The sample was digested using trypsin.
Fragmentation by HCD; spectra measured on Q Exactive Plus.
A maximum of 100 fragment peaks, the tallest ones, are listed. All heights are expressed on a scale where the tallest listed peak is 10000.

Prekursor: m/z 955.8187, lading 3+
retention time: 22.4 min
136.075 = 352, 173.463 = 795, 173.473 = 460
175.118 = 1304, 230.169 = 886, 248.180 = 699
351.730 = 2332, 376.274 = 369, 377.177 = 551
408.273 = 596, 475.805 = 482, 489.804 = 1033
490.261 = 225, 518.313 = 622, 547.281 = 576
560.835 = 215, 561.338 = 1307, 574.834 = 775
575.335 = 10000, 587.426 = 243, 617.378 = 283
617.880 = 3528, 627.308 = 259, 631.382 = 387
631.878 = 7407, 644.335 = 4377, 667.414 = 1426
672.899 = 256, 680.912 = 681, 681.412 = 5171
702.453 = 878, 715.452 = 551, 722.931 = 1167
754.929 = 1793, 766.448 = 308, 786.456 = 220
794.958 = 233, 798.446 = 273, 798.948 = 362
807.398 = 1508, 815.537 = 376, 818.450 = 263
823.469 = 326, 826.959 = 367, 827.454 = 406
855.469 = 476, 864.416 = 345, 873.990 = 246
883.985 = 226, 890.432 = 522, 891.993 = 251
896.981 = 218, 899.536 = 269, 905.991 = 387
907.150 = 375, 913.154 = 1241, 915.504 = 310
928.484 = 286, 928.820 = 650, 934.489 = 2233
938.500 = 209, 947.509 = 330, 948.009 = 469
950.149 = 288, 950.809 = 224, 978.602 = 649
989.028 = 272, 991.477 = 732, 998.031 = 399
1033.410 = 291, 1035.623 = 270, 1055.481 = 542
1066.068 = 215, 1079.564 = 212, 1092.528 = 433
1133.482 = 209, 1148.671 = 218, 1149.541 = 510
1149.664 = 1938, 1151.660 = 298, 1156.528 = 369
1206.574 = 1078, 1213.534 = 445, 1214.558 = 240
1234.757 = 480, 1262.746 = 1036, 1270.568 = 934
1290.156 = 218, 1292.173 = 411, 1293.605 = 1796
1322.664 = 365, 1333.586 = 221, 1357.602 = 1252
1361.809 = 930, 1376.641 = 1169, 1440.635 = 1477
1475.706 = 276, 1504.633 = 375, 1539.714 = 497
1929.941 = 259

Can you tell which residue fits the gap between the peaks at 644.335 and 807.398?
Gap of 163.063 observed, consistent with residue mass 163.063 for tyrosine (Y).

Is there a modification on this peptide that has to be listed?
Yes, the peptide is modified: a TMT 6/10/11-plex tag on the N-terminus, a TMT 6/10/11-plex tag on K1, oxidation on M9 and oxidation on M15.

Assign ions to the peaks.
175.118 -> y1 +R; 377.177 -> y3 +SD; 490.261 -> y4 +L; 547.281 -> y5 +G; 644.335 -> y6 +P; 807.398 -> y7 +Y; 1055.481 -> y9 +TM[Oxidation]; 1156.528 -> y10 +T; 1270.568 -> y12 +GG; 1357.602 -> y13 +S; 1504.633 -> y14 +M[Oxidation]; 587.426 -> b1 +[TMT6plex]-K[TMT6plex]; 702.453 -> b2 +D; 351.730 -> b2++; 815.537 -> b3 +L; 408.273 -> b3++; 978.602 -> b4 +Y; 489.804 -> b4++; 1035.623 -> b5 +G; 518.313 -> b5++; 1149.664 -> b6 +N; 575.335 -> b6++; 1262.746 -> b7 +I; 631.878 -> b7++; 1361.809 -> b8 +V; 681.412 -> b8++; 754.929 -> b9++ +M[Oxidation]; 798.446 -> b10++ +S; 826.959 -> b11++ +G; 855.469 -> b12++ +G; 905.991 -> b13++ +T; 627.308 -> y6-NH3; 890.432 -> y8-CH4SO; 991.477 -> y9-CH4SO; 1092.528 -> y10-CH4SO; 1206.574 -> y12-CH4SO; 1293.605 -> y13-CH4SO; 1440.635 -> y14-CH4SO; 1539.714 -> y15-CH4SO; 672.899 -> b8-NH3++; 818.450 -> b11-NH3++; 896.981 -> b13-H2O++; 947.509 -> b14-H2O++; 948.009 -> b14-NH3++; 1234.757 -> a7; 934.489 -> precursor-CH4SO+++; 950.149 -> precursor-NH3+++; 136.075 -> imm Y; 230.169 -> tag ion; 798.948 -> b10++ M+1; 827.454 -> b11++ M+1

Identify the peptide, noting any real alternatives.
[TMT6plex]-K[TMT6plex]DLYGNIVM[Oxidation]SGGTTM[Oxidation]YPGLSDR
P(correct): 99%